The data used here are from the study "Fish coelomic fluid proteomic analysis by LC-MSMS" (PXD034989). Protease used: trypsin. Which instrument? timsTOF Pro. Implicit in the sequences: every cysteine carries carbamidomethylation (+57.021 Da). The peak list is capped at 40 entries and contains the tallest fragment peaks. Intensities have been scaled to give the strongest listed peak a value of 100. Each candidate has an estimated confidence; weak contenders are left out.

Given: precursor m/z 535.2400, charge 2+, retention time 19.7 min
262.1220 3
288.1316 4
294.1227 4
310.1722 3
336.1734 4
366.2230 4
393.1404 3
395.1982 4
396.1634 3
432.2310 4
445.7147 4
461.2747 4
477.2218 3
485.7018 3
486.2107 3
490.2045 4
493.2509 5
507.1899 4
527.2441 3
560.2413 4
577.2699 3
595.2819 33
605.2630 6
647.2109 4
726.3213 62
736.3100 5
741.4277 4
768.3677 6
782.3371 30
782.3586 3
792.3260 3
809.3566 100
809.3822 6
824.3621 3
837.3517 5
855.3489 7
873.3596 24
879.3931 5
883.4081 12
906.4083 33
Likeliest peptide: DADSEEIYK
Probability: 80%
Alternative assignments: VPM[Oxidation]MYQER, probability 10%
The evidence is split between these peptides.
Peak identities under the best match:
- y2, 310.1722
- b6, 647.2109
- y6, 768.3677
- y7, 883.4081